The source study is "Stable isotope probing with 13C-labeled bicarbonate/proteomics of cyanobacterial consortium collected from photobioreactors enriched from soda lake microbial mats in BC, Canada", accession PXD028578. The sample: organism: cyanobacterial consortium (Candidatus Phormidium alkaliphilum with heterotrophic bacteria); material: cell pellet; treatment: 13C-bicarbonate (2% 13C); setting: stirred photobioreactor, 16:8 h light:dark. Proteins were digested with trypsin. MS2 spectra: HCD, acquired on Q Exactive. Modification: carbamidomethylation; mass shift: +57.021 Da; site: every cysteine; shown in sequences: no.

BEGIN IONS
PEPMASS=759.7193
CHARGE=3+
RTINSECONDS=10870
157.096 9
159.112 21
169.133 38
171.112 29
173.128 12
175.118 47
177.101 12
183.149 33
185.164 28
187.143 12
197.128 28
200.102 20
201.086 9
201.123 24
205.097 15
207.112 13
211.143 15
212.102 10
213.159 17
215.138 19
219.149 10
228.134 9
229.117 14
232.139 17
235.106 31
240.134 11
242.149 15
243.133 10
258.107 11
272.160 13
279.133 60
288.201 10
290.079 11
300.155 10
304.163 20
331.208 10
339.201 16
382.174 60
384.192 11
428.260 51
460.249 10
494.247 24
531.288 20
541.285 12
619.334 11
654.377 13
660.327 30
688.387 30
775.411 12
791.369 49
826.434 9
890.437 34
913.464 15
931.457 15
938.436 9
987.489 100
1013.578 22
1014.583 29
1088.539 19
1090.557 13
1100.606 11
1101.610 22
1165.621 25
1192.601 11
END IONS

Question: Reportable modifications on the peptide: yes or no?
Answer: None to report.

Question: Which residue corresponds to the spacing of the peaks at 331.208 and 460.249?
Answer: A gap of 129.041 fits glutamate (E), residue mass 129.043.

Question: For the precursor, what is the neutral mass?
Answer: It comes to 2276.136 Da, via (m/z − 1.00728) × 3.

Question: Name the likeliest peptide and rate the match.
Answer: {"IVEQALSDGYLTPVMEAEVGR": 0.99}

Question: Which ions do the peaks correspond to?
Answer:
175.118 y1 +R
232.139 y2 +G
331.208 y3 +V
460.249 y4 +E
531.288 y5 +A
660.327 y6 +E
791.369 y7 +M
890.437 y8 +V
987.489 y9 +P
494.247 y9^2+
1088.539 y10 +T
213.159 b2 +IV
654.377 b6
913.464 b9 +SDG
185.164 a2
272.160 internal-ALS
300.155 internal-AEV